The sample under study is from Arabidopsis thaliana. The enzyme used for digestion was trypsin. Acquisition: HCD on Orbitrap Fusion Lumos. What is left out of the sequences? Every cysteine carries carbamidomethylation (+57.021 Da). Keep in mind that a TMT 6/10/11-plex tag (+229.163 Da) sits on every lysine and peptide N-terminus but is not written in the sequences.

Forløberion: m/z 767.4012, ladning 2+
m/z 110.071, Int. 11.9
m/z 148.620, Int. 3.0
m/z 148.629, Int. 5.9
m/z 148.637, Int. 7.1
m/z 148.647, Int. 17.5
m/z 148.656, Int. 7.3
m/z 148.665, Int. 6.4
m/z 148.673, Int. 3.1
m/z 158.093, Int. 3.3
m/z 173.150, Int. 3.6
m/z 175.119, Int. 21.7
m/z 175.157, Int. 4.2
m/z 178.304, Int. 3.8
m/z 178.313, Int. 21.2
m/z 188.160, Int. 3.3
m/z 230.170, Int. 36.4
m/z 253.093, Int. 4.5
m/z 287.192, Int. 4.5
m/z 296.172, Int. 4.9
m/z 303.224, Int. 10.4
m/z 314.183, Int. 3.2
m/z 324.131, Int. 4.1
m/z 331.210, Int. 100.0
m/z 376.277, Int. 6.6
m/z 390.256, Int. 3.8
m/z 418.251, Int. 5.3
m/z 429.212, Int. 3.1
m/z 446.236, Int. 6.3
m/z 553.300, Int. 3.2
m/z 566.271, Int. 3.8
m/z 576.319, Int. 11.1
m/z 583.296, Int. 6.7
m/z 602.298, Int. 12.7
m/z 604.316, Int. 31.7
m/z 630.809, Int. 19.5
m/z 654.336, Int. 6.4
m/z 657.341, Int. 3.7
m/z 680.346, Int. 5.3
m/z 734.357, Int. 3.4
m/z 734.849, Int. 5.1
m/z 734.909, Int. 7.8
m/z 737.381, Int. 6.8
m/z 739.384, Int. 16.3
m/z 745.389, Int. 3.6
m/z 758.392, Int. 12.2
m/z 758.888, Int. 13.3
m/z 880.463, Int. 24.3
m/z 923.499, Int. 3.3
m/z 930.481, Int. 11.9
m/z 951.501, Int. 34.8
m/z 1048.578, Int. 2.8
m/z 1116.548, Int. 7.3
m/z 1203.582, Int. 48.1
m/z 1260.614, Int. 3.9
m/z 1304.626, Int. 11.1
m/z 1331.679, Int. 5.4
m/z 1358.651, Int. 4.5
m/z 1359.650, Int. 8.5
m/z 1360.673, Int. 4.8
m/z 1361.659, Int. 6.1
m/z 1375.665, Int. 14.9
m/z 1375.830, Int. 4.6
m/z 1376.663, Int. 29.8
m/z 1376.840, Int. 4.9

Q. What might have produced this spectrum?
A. TSGEYLAHN(+0.98)GVR
Match confidence: very strong, 99%

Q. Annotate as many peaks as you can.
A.
ion	m/z
immonium H	110.071
y1-NH3	158.093
y1	175.119
cleaved tag	230.170
int HN(+0.98)	253.093
a1	303.224
y3-NH3	314.183
int AHN(+0.98)	324.131
y3	331.210
a2	390.256
b2	418.251
y4-NH3	429.212
y4	446.236
y5-NH3	566.271
a4	576.319
y5	583.296
b9++	602.298
b4	604.316
b10++	630.809
y6	654.336
b11++	680.346
p-H2O++	758.392
p-NH3++	758.888
b6	880.463
y8	930.481
b7	951.501
y10	1116.548
b9	1203.582
b10	1260.614

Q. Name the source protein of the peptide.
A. Probable 2,3-bisphosphoglycerate-independent phosphoglycerate mutase 2 (PGM2, Q9M9K1), residues 342 to 353 (other genes whose proteins hold it: 1).

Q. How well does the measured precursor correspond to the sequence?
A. Theoretical m/z = 767.3966, thus error = +6.0 ppm.

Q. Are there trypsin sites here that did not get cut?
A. The peptide contains none.

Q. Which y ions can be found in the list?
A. y1, y3, y4, y5, y6, y8 and y10.